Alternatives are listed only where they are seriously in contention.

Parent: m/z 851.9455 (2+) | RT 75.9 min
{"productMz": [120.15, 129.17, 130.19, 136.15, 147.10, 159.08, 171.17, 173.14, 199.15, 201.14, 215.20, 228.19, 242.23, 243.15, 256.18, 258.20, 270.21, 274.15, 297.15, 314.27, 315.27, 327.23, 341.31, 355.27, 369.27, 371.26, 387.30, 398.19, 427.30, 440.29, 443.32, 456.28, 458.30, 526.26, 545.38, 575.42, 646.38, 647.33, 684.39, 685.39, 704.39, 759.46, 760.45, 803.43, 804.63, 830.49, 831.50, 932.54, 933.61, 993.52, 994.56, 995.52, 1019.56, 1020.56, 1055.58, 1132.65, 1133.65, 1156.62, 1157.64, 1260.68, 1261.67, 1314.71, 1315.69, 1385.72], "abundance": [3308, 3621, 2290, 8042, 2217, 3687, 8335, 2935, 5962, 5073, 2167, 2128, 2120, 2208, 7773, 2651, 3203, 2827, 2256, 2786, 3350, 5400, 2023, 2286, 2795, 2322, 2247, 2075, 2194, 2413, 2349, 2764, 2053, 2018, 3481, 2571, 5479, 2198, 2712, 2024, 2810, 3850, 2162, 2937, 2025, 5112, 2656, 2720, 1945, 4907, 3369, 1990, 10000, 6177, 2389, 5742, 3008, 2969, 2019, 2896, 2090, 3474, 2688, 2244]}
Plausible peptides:
* SLLEQLSEVESEIAR	near certain
PTMs: none
Formula: C72H123N19O28
Intensity explained: 30%
Bond coverage: 9 of 14
From protein: DH domain-containing protein (A0A913XGQ4)
Position in protein: 1300-1314
Species: Exaiptasia diaphana
Measured neutral mass: 1701.876 Da
Stretches of unproven order: S1-L2, S11-R15
Peaks accounted for: 173.14 a_2 | 201.14 b_2 | 228.19 y_2-H2O | 314.27 b_3 | 341.31 y_3-H2O | 443.32 b_4 | 575.42 y_5 | 684.39 b_6 | 704.39 y_6 | 803.43 y_7 | 932.54 y_8 | 933.61 y_8 M+1 | 1019.56 y_9 | 1020.56 y_9 M+1 | 1132.65 y_10 | 1133.65 y_10 M+1 | 1260.68 y_11 | 1261.67 y_11 M+1

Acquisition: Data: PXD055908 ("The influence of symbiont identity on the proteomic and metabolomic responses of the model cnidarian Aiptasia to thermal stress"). Sample from Exaiptasia diaphana. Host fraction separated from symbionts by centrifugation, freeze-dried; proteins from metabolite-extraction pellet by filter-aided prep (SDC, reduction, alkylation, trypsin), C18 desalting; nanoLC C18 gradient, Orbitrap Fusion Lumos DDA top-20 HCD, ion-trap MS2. Conditions of this sample: material: host tissue fraction (symbionts removed). Protein cleavage by trypsin. Spectra were acquired by HCD fragmentation; the instrument was Orbitrap Fusion Lumos. Low-resolution MS/MS; allow 0.5 m/z on fragment masses.